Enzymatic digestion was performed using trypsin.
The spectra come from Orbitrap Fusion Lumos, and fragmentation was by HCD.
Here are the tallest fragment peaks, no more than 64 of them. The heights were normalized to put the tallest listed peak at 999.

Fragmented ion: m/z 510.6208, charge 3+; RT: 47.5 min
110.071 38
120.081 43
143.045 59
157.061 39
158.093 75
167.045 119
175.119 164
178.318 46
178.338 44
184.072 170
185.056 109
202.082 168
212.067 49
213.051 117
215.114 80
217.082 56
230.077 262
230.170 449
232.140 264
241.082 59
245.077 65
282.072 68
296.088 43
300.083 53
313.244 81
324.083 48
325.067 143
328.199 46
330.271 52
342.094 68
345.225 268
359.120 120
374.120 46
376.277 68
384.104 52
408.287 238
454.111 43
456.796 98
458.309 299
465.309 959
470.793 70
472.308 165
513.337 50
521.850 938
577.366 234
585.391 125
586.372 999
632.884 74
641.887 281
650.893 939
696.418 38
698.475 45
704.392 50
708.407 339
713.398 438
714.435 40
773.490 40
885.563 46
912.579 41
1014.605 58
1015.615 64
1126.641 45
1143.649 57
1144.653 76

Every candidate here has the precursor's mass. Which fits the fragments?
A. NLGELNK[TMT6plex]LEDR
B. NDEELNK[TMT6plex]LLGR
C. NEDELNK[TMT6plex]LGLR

Final answer: B, NDEELNK[TMT6plex]LLGR. Per candidate, the matched b and y ions number 2 for A, 12 for B and 9 for C.

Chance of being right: 99%
Peak annotations: y8 2+ 586.372, y6 2+ 465.309, y9 2+ 650.893, y7 2+ 521.850, intact tag 230.170, y10 2+ 708.407, y4 458.309, y9-H2O 2+ 641.887, y3 345.225, y2 232.140, b2 230.077, y5 2+ 408.287, y8-H2O 2+ 577.366, a2 202.082, int. NK[TMT6plex] 472.308, y1 175.119, int. LNK[TMT6plex] 585.391, b3 359.120, b2-NH3 213.051, y6-NH3 2+ 456.796, y2-NH3 215.114, y1-NH3 158.093, b3-NH3 342.094, int. DE 245.077, int. DE-CO 217.082, y7-NH3 2+ 513.337, b2-H2O 212.067, y3-NH3 328.199, int. DEE 374.120, int. LNK[TMT6plex]L 698.475, y6-NH3 912.579, int. ELNK[TMT6plex] 714.435